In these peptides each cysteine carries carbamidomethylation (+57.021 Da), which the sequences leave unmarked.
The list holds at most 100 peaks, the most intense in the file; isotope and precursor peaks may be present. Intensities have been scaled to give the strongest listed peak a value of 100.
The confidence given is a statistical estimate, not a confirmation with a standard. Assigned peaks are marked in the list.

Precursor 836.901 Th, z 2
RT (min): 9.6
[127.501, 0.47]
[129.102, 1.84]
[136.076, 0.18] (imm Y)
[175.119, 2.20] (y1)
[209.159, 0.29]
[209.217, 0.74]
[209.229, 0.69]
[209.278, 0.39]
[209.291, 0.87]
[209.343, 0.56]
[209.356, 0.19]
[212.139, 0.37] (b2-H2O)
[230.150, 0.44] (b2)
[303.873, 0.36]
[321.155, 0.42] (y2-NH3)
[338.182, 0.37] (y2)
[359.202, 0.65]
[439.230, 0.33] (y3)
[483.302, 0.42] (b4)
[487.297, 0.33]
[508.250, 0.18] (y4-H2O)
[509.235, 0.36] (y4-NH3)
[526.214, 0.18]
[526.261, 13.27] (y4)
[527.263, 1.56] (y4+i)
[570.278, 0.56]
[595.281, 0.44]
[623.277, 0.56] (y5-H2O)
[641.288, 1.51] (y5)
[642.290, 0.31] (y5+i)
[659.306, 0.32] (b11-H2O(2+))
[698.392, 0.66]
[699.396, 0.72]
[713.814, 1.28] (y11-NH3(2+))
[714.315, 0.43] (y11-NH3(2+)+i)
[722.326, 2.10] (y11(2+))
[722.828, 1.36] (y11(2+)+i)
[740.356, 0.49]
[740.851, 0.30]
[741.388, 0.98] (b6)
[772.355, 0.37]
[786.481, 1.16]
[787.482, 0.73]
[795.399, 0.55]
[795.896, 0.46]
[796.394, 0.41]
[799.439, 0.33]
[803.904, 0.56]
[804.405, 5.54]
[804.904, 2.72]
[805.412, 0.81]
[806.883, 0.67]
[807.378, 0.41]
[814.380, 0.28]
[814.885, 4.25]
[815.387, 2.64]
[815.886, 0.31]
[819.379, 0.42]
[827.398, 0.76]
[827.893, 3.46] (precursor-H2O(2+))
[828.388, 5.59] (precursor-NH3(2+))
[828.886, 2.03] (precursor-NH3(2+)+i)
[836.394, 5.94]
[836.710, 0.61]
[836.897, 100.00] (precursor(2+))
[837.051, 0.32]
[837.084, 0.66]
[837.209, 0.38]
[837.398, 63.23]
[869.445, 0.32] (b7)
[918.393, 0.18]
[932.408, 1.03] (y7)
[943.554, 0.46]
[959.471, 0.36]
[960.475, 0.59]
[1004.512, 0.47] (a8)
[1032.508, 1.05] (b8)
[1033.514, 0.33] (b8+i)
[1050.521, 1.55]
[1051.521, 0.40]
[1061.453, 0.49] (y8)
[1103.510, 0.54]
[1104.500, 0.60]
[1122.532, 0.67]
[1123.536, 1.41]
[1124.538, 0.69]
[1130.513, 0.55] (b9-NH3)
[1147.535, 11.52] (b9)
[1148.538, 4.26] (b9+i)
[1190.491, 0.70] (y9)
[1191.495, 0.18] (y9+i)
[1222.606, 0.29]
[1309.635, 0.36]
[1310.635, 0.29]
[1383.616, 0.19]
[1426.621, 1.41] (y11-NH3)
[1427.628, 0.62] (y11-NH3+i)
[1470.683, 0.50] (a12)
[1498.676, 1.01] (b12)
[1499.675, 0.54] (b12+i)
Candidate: TKPREEQYN(+0.98)STYR
Match confidence: almost certain, 99%
Modified residues: deamidation on N9
Formula: C71H109N21O26
Bonds covered: 10 of 12
Stretches of unproven order: T1-K2, P3-R4

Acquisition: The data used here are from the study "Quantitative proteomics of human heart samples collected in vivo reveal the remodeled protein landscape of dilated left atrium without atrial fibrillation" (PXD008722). The analysed material came from Homo sapiens. The proteins underwent trypsin digestion. Note that the data were acquired on Q Exactive with HCD fragmentation.